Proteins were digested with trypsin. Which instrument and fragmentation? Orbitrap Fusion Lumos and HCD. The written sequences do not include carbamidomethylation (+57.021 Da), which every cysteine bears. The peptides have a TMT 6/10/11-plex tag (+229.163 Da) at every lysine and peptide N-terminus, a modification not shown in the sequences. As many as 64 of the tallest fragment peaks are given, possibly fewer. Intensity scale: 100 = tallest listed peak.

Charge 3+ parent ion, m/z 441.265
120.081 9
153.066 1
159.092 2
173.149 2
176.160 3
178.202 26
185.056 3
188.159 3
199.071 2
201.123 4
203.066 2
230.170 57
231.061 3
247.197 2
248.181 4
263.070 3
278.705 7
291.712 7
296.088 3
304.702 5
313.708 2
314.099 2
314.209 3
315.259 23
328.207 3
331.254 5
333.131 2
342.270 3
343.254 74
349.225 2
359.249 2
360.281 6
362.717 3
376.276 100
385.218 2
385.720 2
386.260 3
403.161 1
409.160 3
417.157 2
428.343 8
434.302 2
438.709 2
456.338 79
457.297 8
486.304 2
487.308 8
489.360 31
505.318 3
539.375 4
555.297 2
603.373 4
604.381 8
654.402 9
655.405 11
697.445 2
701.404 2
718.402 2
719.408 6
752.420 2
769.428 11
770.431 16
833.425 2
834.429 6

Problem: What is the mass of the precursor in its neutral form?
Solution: Take the m/z, subtract 1.00728, multiply what remains by 3, and you get 1320.773 Da.

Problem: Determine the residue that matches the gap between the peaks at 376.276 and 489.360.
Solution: They sit 113.084 apart, and that matches leucine or isoleucine (L/I) (residue mass 113.084).

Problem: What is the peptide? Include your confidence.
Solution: LLM(ox)DDLK, probability 0.99

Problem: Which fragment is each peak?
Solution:
mz,ion
376.276,y1
489.360,y2
604.381,y3
719.408,y4
343.254,b1
456.338,b2
603.373,b3
718.402,b4
833.425,b5
359.249,y1-NH3
701.404,y4-H2O
539.375,b3-CH4SO
654.402,b4-CH4SO
769.428,b5-CH4SO
315.259,a1
428.343,a2
203.066,internal DD-CO
231.061,internal DD
263.070,internal M(ox)D
230.170,intact tag

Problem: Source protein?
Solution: Long-chain-fatty-acid--CoA ligase 1 (Acsl1, P41216), residues 351 to 357.

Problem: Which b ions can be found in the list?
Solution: b1, b2, b3, b4 and b5.